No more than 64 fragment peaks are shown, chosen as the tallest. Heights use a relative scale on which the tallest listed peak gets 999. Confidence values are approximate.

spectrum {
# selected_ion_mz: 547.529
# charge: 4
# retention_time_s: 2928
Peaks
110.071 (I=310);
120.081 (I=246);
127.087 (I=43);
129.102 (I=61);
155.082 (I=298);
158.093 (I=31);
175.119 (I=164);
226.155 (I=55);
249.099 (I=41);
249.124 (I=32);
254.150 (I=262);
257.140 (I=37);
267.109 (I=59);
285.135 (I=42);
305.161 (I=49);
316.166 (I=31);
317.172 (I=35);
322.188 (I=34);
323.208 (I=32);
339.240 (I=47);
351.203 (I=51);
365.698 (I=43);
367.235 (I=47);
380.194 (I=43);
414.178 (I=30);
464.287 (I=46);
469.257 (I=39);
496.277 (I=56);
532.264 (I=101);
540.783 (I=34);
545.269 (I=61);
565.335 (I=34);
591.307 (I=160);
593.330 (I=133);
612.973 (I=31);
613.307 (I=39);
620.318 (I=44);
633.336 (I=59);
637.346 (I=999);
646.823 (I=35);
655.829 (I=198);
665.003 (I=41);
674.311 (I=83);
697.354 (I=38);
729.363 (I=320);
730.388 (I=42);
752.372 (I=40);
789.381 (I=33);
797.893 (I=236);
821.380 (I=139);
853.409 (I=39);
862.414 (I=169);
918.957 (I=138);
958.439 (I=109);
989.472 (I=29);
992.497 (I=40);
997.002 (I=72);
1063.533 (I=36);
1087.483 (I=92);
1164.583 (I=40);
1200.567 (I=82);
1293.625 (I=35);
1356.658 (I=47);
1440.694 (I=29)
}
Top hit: PPGVLEHFETATRDPAFFR
Probability: 99%
Chemical formula: C101H147N27O28 | Monoisotopic mass: 2186.0909 Da | Share of listed intensity explained: 87% | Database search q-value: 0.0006 | Measured neutral mass: 2186.087 Da | Peptide ends: one end was not made by the enzyme
Peak identities: 637.346 y5 | 729.363 y12(2+) | 110.071 immonium H | 155.082 internal PG | 254.150 internal PGV | 120.081 immonium F | 797.893 y13(2+) | 655.829 y11(2+) | 862.414 y14(2+) | 175.119 y1 | 591.307 y10(2+) | 918.957 y15(2+) | 593.330 b6 | 532.264 y13(3+) | 997.002 y17(2+) | 545.269 b10-H2O(2+) | 267.109 internal EH | 633.336 internal PGVLEH | 496.277 internal PGVLE | 351.203 b4 | 305.161 y2-NH3 | 367.235 internal PGVL | 464.287 b5 | 620.318 y5-NH3 | 365.698 b7(2+) | 127.087 internal PG-CO | 380.194 internal LEH | 285.135 internal HF | 730.388 b7 | 665.003 y17(3+) | 249.099 internal EH-H2O | 752.372 y6 | 1164.583 y10-NH3 | 992.497 y8-NH3 | 853.409 y14-H2O(2+) | 613.307 y15(3+)+i | 469.257 y3 | 697.354 y18(3+) | 257.140 internal HF-CO | 1063.533 y9-NH3 | 646.823 y11-H2O(2+) | 1293.625 y11-NH3 | 565.335 a6 | 540.783 y9(2+) | 322.188 y2 | 789.381 y13-NH3(2+) | 323.208 a4 | 158.093 y1-NH3 | 612.973 y15(3+) | 316.166 internal PAF | 414.178 internal EHF | 1440.694 y12-NH3

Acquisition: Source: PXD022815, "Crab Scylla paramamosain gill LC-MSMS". Sample from Scylla paramamosain. Digestion: trypsin. Recorded with HCD fragmentation (instrument: Orbitrap Fusion Lumos).